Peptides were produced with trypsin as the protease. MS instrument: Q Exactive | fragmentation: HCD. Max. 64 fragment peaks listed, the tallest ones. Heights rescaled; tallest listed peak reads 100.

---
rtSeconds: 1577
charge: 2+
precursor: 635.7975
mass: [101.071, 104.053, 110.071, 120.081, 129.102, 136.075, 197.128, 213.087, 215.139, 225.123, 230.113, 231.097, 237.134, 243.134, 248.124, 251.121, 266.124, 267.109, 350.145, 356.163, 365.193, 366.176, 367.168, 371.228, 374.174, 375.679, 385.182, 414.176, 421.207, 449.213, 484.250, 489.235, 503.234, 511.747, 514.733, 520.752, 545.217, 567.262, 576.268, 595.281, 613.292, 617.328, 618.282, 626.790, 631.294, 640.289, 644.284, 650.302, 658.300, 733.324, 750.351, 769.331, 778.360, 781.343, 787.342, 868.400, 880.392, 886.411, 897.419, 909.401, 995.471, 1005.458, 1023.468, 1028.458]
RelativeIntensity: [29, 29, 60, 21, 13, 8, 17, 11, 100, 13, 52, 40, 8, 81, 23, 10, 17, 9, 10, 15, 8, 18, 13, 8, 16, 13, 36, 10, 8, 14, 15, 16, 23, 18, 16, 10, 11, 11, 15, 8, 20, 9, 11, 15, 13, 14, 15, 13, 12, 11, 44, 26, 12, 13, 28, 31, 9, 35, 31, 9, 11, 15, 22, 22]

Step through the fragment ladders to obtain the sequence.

Taking the precursor at m/z 635.7975 with its charge of 2+, we get a neutral mass of 1269.580 Da.

The y ions, taken from the C-terminus, build up from water plus a proton (19.018):
y2 248.124: +229.106 = perhaps Q + T (order unknown)
y3 385.182: +137.058 = H
y4 484.250: +99.068 = V
y5 613.292: +129.042 = E
y6 750.351: +137.059 = H
y7 897.419: +147.068 = F
y8 1028.458: +131.039 = M
From the last y ion up to MH+: 242.13 = perhaps E + L/I, or K + N (order unknown)

With a proton (1.007) as the starting point, the b ladder from the N-terminus reads:
b2 243.134: +242.127 = perhaps E + L/I, or K + N (order unknown)
b3 374.174: +131.040 = M
b5 658.300: +284.126 = perhaps F + H (order unknown)
b6 787.342: +129.042 = E
b7 886.411: +99.069 = V
b8 1023.468: +137.057 = H
Whole peptide (MH+, less water) minus the last b ion: 229.11 = perhaps Q + T (order unknown)

From these steps alone: {242.127}MFHEVH{229.106}.

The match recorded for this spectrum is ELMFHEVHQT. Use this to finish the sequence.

Gap 242.127 -> EL (242.127)
Gap 229.106 -> QT (229.106)
Peptide mass: 1269.581 Da (calculated).

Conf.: 0.99
Peak assignments: 248.124 y(2) | 385.182 y(3) | 484.250 y(4) | 613.292 y(5) | 750.351 y(6) | 375.679 y(6) 2+ | 897.419 y(7) | 449.213 y(7) 2+ | 1028.458 y(8) | 514.733 y(8) 2+ | 243.134 b(2) | 374.174 b(3) | 658.300 b(5) | 787.342 b(6) | 886.411 b(7) | 1023.468 b(8) | 576.268 b(9) 2+ | 230.113 y(2)-H2O | 231.097 y(2)-NH3 | 367.168 y(3)-H2O | 595.281 y(5)-H2O | 733.324 y(6)-NH3 | 880.392 y(7)-NH3 | 225.123 b(2)-H2O | 356.163 b(3)-H2O | 503.234 b(4)-H2O | 640.289 b(5)-H2O | 769.331 b(6)-H2O | 868.400 b(7)-H2O | 1005.458 b(8)-H2O | 567.262 b(9)-H2O 2+ | 215.139 a(2) | 995.471 a(8) | 626.790 parent-H2O 2+ | 237.134 VH internal | 266.124 HQ internal | 267.109 HE internal | 365.193 VHQ internal | 366.176 HEV internal | 414.176 FHE internal | 545.217 MFHE internal | 101.071 imm. Q | 104.053 imm. M | 110.071 imm. H | 120.081 imm. F